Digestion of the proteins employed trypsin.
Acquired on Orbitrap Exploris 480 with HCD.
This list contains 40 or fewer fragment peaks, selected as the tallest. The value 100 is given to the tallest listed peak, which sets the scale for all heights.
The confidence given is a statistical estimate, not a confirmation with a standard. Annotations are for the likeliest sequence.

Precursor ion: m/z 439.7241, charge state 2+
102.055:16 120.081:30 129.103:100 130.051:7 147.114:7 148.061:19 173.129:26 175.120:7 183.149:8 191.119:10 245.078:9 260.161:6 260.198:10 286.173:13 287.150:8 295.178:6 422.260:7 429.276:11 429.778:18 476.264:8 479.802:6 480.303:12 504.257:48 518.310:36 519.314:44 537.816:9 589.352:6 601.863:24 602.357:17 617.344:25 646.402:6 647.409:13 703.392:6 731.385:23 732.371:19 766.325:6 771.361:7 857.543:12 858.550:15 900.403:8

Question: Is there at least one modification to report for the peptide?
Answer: No modification to report.

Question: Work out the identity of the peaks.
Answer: 102.055: imm(E) | 120.081: imm(F) | 130.051: y1-18 | 148.061: y1 | 245.078: y2-17 | 287.150: b2-17 | 476.264: a4 | 504.257: b4 | 617.344: b5 | 703.392: a6 | 731.385: b6

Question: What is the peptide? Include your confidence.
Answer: FRAELNE, very likely, 90%